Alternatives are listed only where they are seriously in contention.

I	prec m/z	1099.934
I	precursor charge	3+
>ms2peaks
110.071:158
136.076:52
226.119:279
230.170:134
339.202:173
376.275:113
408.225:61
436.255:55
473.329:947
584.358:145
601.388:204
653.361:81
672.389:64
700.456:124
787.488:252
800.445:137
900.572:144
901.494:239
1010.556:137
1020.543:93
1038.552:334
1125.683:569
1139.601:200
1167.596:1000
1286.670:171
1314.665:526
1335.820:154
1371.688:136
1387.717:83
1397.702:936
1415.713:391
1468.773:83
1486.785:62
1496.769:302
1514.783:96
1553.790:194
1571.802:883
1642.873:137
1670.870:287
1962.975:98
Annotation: 110.071 [imm H] | 136.076 [imm Y] | 226.119 [internal PQ] | 230.170 [tag ion] | 339.202 [internal LPQ] | 376.275 [y1] | 436.255 [internal PLPQ] | 473.329 [y2] | 584.358 [y3-17] | 601.388 [y3] | 653.361 [internal PQLSVQ] | 672.389 [b5] | 700.456 [y4] | 787.488 [y5] | 800.445 [b6] | 900.572 [y6] | 901.494 [b7] | 1010.556 [a8] | 1020.543 [b8-18] | 1038.552 [b8] | 1125.683 [y8] | 1139.601 [a9] | 1167.596 [b9] | 1286.670 [a10] | 1314.665 [b10] | 1335.820 [y10] | 1387.717 [a11] | 1397.702 [b11-18] | 1415.713 [b11] | 1486.785 [a12] | 1496.769 [b12-18] | 1514.783 [b12] | 1553.790 [b13-18] | 1571.802 [b13] | 1642.873 [a14] | 1670.870 [b14] | 1962.975 [b16]
Plausible peptides:
1) [TMT6plex]-AGVSQQTHEFTVGVYEPLPQLSVQPK[TMT6plex] 99%
Mods: a TMT 6/10/11-plex tag on the N-terminus and a TMT 6/10/11-plex tag on K26
Elemental formula: C144[13C]8H239N35[15N]2O44
Calculated monoisotopic mass: 3296.7811 Da
Intensity explained: 97%
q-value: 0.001
From protein: V-set and immunoglobulin domain-containing protein 10-like (VSIG10L, Q86VR7)
Organism: Homo sapiens
Order taken from the database: A1-Q5, Y15-E16, P17-L18, P19-Q20

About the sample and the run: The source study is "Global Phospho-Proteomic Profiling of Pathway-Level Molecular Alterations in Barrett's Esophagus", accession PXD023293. The analysed material came from Homo sapiens. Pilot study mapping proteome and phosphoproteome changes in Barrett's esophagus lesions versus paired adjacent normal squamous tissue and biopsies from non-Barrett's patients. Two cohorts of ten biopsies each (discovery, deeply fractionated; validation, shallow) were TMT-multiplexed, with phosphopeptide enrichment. Recorded for this sample: material: esophageal biopsy; multiplexed: Barrett's esophagus, paired adjacent normal and non-Barrett's control biopsies. Digestion was done with trypsin. Instrument = Q Exactive HF-X. These are deconvoluted peaks, so an ion of higher charge, the precursor included, can appear at its 1+ m/z.